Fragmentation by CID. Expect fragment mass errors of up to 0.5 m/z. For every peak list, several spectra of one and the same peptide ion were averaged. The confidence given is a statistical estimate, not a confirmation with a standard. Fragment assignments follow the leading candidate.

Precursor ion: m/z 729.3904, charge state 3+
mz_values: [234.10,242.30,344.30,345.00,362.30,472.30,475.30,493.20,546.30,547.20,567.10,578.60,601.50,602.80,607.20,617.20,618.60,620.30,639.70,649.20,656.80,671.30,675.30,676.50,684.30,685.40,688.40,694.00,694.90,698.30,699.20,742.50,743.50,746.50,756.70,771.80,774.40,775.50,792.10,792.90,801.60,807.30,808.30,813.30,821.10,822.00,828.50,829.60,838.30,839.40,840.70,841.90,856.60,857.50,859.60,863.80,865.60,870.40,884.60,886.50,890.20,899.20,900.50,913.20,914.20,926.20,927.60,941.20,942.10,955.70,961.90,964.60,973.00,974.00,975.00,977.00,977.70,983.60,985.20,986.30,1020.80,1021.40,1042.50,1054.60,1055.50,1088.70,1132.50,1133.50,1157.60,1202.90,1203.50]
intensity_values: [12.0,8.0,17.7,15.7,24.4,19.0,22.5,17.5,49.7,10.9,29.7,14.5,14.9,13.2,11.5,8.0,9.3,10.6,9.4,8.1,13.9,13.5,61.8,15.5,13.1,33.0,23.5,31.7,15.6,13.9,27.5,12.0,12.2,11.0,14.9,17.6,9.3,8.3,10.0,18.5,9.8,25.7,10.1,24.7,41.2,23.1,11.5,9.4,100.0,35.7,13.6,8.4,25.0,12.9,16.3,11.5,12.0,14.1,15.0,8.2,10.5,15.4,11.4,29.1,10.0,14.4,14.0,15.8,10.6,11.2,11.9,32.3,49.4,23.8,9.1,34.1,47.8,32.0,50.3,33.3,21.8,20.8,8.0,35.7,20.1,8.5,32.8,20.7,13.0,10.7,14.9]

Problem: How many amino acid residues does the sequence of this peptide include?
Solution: A total of 19 residues.

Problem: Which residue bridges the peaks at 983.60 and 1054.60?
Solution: The gap is 71.00, which matches alanine (A), residue mass 71.04.

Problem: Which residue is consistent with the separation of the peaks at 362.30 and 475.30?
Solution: The peaks are 113.00 apart, matching leucine or isoleucine (L/I) with residue mass 113.08.

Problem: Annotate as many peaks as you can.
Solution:
234.10 → y2
362.30 → y3
475.30 → y4
546.30 → y5
675.30 → y6
838.30 → y7
1132.50 → y9
1203.50 → y10
801.60 → y14++
973.00 → y17++
983.60 → b9
1054.60 → b10
601.50 → b11++
821.10 → b14++
856.60 → b15++
913.20 → b16++
977.00 → b17++
547.20 → y5 isotope
839.40 → y7 isotope
1055.50 → b10 isotope
1133.50 → y9 isotope

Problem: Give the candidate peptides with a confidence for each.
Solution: LKPFVIDAVAFM(+15.99)YEALQSK (0.99)

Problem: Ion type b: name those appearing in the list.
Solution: b9, b10, b11, b14, b15, b16 and b17.